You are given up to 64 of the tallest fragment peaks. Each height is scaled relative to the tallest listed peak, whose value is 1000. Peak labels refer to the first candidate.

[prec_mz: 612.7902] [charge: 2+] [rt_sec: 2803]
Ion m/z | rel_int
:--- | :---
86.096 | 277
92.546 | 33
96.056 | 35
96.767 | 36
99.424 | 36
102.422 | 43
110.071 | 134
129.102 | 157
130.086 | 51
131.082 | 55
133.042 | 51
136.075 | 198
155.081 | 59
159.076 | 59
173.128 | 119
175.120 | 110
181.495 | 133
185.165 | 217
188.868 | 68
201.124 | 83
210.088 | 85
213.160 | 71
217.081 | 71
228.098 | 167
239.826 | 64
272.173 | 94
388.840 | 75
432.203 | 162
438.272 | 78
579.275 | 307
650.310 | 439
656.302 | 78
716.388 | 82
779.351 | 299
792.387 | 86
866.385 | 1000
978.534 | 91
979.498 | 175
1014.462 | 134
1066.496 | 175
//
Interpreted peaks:
  175.12 y1
  272.17 y2
  432.20 y3
  579.28 y4
  650.31 y5
  779.35 y6
  866.39 y7
  1066.50 y9
  159.08 b2
  228.10 b3-H2O
  131.08 a2
  173.13 int. SL-CO
  201.12 int. SL
  217.08 int. SE
  86.10 Imm-L/I
  133.04 Imm-C(cam)
ID: ASSLSEAFC[Carbamidomethyl]PR, probability 0.99
PTMs: carbamidomethylation on C9; Molecular formula: C51H81N15O18S; Calculated mass: 1223.5605 Da; Precursor error: +4.4 ppm; Matched intensity: 61%; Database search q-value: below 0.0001; Protein match: AP2 domain transcription factor AP2XI-2 (AP2XI2, A0A125YJB8); Protein's organism: Toxoplasma gondii; Neutral mass: 1223.566 Da; Stretches of unproven order: A1-S2, S3-L4

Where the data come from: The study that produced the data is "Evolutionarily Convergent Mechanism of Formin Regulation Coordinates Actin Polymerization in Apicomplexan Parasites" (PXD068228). Species: Toxoplasma gondii ME49. Sample conditions: strain: ME49; extract: in-gel tryptic digest. Digestion was done with trypsin. The peptides were measured on Orbitrap Eclipse.